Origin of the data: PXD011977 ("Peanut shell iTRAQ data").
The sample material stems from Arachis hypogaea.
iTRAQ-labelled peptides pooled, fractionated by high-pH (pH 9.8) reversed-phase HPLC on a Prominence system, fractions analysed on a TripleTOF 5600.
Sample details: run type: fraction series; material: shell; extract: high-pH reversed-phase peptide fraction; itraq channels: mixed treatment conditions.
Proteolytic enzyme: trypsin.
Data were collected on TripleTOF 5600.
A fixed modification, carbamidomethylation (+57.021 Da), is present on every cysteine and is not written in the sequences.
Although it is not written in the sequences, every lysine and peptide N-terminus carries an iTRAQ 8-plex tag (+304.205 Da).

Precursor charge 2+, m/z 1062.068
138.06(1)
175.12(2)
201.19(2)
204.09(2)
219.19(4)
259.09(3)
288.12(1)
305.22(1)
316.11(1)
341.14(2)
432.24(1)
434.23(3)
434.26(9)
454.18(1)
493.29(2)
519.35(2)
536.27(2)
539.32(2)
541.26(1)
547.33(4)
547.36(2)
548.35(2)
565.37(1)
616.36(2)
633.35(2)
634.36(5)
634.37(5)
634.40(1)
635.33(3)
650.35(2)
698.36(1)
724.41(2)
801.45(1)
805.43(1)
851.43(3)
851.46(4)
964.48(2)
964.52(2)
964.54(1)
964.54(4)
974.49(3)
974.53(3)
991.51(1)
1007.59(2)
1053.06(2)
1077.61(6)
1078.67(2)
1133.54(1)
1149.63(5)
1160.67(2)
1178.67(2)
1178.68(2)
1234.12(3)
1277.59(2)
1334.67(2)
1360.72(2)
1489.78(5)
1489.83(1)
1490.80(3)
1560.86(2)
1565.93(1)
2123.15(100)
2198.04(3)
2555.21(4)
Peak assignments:
  175.12 y1
  650.35 y5
  1007.59 y8
  1149.63 y10
  1489.78 y13
  434.26 b1
  547.33 b2
  634.37 b3
  974.53 b6
  1360.72 b10
  633.35 y5-NH3
  616.36 b3-H2O
  519.35 a2
  1053.06 p-H2O++
  2123.15 p
  305.22 intact tag
  1490.80 y13 isotope
Putative peptide: ELSPQDAAMLIQISFR, 99%
Mods: only the fixed ones; Monoisotopic mass: 2122.1399 Da; Intensity explained: 59%; Cleavages seen: 8 of 15; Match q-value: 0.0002; Stretches of unproven order: P4-D6, M9-L10, Q12-F15